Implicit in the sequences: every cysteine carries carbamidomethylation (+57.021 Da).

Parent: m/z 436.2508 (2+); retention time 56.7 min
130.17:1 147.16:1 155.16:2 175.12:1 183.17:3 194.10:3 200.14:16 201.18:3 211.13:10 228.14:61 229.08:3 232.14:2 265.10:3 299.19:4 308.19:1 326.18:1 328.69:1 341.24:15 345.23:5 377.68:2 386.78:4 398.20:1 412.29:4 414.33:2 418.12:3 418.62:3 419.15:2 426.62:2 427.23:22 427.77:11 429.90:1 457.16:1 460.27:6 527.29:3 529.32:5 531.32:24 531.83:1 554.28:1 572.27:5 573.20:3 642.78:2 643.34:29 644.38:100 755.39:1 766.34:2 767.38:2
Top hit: VQLADLGR
Conf.: 99%
Also possible: none close
Calculated mass: 870.4923 Da
Precursor error: -6.0 ppm
Intensity explained: 72%
Protein: Uncharacterized protein (AB1Y20_020027, A0AB34JTE3)
Residues: 342-349
Organism: Prymnesium parvum
Measured neutral mass: 870.487 Da
Order not fixed by the main ion series: none
Identified fragments:
175.12  y1
200.14  a2
211.13  b2-NH3
228.14  b2
232.14  y2
341.24  b3
345.23  y3
386.78  y7^2
412.29  b4
427.23  parent-H2O^2
460.27  y4
527.29  b5
531.32  y5
644.38  y6

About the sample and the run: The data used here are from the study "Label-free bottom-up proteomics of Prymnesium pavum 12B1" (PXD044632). Taxon: Prymnesium parvum. The sample: strain: 12B1; material: lyophilized cell pellet; extract: tryptic peptides (urea/SDS lysate). The proteins underwent trypsin digestion. Peptides were fragmented with CID and the spectra were recorded on Orbitrap Fusion. Fragment masses are of low resolution, good to about 0.5 m/z.